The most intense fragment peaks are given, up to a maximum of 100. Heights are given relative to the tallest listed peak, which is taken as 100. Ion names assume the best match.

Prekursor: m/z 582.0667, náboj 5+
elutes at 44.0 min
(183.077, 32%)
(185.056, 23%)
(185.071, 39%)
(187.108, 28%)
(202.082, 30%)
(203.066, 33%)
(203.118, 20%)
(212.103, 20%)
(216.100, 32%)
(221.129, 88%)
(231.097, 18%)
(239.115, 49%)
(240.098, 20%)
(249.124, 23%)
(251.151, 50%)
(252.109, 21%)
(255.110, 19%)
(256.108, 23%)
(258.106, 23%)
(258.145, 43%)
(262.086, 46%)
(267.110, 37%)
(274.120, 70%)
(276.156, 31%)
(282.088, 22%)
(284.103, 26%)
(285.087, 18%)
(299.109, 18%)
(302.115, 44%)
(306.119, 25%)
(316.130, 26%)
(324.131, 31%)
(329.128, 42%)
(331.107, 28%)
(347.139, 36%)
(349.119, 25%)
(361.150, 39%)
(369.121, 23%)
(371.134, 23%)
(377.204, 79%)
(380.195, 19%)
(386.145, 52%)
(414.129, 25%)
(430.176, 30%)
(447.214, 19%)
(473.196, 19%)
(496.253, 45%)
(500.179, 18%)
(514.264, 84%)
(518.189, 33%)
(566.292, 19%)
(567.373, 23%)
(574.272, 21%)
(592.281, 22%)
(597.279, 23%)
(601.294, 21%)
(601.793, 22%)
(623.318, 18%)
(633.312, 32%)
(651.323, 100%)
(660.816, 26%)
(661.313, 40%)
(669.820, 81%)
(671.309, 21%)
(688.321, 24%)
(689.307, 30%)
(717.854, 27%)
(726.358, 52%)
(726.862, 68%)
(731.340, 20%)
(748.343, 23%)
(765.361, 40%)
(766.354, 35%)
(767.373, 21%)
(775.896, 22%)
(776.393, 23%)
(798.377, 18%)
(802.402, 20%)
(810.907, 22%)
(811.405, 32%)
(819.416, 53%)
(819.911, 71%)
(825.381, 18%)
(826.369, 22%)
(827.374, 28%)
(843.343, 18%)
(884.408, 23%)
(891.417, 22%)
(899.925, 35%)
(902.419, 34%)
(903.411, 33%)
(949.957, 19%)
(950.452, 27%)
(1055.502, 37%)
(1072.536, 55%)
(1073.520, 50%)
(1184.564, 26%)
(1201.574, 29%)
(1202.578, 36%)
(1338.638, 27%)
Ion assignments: {"276.156": "y(2)+ +EK", "377.204": "y(3)+ +T", "514.264": "y(4)+ +H", "651.323": "y(5)+ +H", "765.361": "y(6)+ +N", "902.419": "y(7)+ +H", "1072.536": "y(9)+ +GL", "1201.574": "y(10)+ +E", "601.294": "y(10)++", "1338.638": "y(11)+ +H", "669.820": "y(11)++", "726.358": "y(12)++ +L", "775.896": "y(13)++ +V", "819.416": "y(14)++ +S", "949.957": "y(16)++ +TC[+57.0215]", "203.066": "b(2)+ +SN[+0.9840]", "518.189": "b(4)+ +WE", "258.145": "y(2)-H2O+", "496.253": "y(4)-H2O+", "249.124": "y(4)-NH3++", "633.312": "y(5)-H2O+", "748.343": "y(6)-NH3+", "884.408": "y(7)-H2O+", "1055.502": "y(9)-NH3+", "592.281": "y(10)-H2O++", "660.816": "y(11)-H2O++", "661.313": "y(11)-NH3++", "717.854": "y(12)-NH3++", "810.907": "y(14)-NH3++", "185.056": "b(2)-H2O+", "371.134": "b(3)-H2O+", "500.179": "b(4)-H2O+", "361.150": "a(3)+", "187.108": "internal SV", "216.100": "internal NT", "231.097": "internal TE", "239.115": "internal HT", "251.151": "internal LH", "252.109": "internal HN", "262.086": "internal TC[+57.0215]", "267.110": "internal HE", "274.120": "internal N[+0.9840]W-CO", "302.115": "internal N[+0.9840]W", "306.119": "internal HEG-H2O", "316.130": "internal WE", "324.131": "internal HEG", "329.128": "internal C[+57.0215]SV-H2O", "331.107": "internal TC[+57.0215]S-H2O", "347.139": "internal C[+57.0215]SV", "349.119": "internal TC[+57.0215]S", "380.195": "internal LHE", "601.793": "y(10)++ M+1", "726.862": "y(12)++ M+1", "776.393": "y(13)++ M+1", "811.405": "y(14)-NH3++ M+1", "819.911": "y(14)++ M+1", "950.452": "y(16)++ M+1", "1202.578": "y(10)+ M+1"}
Top candidate: SN[+0.9840]WEAGNTFTC[+57.0215]SVLHEGLHNHHTEK 90%
Modified residues: deamidation on N2 and carbamidomethylation on C11
Elemental formula: C124H180N38O42S
Error: +4.6 ppm
Intensity explained: 66%
Backbone bonds with an ion: 15 of 24
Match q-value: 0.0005
Measured neutral mass: 2905.297 Da
Residues whose order the peaks leave open: S1-N2, W3-E4, A5-F9, T10-C11, G17-L18, E24-K25

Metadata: Peptides were generated by digestion with trypsin. Note that the data were acquired on Q Exactive with HCD fragmentation.